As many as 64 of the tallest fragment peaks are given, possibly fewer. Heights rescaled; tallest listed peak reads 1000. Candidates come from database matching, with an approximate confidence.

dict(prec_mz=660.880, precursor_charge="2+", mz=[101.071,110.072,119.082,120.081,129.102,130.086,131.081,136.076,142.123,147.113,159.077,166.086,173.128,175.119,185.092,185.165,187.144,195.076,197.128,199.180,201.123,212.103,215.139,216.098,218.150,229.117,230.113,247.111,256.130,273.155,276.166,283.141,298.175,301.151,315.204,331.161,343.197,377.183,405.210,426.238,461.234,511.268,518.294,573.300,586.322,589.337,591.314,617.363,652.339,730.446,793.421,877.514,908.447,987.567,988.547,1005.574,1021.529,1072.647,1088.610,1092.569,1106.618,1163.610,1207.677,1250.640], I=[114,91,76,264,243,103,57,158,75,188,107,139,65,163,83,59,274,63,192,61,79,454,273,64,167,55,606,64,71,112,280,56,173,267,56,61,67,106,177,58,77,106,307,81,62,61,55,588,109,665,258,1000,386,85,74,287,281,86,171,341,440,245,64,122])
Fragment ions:
immonium Q: 101.071
immonium F: 120.081
y1: 175.119
a2: 187.144
b2-H2O: 197.128
TQ-H2O internal: 212.103
b2: 215.139
TQ internal: 230.113
y2: 276.166
b3-H2O: 298.175
TTQ internal: 331.161
TQF internal: 377.183
y3: 405.210
b4-H2O: 426.238
y4: 518.294
b5-H2O: 573.300
b5: 591.314
y5: 617.363
y6: 730.446
y7: 877.514
y8-H2O: 987.567
y8-NH3: 988.547
y8: 1005.574
y9-H2O: 1088.610
y9: 1106.618
y10: 1207.677
Match: LTTQFIVLETR
P(correct): 99%
Other possibilities: -
Modifications: none
Calculated monoisotopic mass: 1319.7449 Da
Explained intensity: 60%
Precursor neutral mass: 1319.745 Da
Residues whose order the peaks leave open: none

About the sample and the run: The sample material stems from Arabidopsis thaliana. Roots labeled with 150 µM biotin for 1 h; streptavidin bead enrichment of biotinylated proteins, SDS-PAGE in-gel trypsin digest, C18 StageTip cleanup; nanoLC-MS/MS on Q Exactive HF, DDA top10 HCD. Digestion of the proteins employed trypsin. Spectra were acquired on Q Exactive HF. These are deconvoluted peaks, so an ion of higher charge, the precursor included, can appear at its 1+ m/z.